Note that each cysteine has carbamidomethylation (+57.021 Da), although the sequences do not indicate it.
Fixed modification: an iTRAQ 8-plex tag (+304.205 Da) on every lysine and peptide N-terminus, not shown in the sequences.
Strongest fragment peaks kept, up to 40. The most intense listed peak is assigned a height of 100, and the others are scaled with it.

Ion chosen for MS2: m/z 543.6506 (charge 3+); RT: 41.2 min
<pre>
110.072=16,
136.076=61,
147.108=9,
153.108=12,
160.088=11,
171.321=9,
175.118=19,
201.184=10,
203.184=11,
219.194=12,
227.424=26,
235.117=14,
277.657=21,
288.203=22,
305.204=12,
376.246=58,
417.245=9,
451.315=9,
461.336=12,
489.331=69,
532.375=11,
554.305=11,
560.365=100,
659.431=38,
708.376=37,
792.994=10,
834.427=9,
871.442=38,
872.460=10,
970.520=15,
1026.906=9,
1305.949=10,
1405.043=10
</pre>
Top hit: ALAVVYGPHEIR
Estimated confidence: 99%
Lower-ranked matches: nothing close
Calculated mass: 1627.9353 Da; Bond coverage: 10 of 11; Measured neutral mass: 1627.930 Da
Fragment annotation: 110.072 is Imm-H; 136.076 is Imm-Y; 175.118 is y(1); 235.117 is int. PH; 277.657 is y(4)²⁺; 288.203 is y(2); 376.246 is b(1); 417.245 is y(3); 461.336 is a(2); 489.331 is b(2); 532.375 is a(3); 554.305 is y(4); 560.365 is b(3); 659.431 is b(4); 708.376 is y(6); 871.442 is y(7); 970.520 is y(8)

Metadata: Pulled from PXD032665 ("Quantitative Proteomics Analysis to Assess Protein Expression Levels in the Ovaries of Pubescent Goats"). Species of origin: Capra hircus. Sample details: strain: Anhui white goat; material: ovary; itraq mix: prepubertal and pubertal ovaries. Protease used: trypsin. Note that the instrument was Q Exactive HF.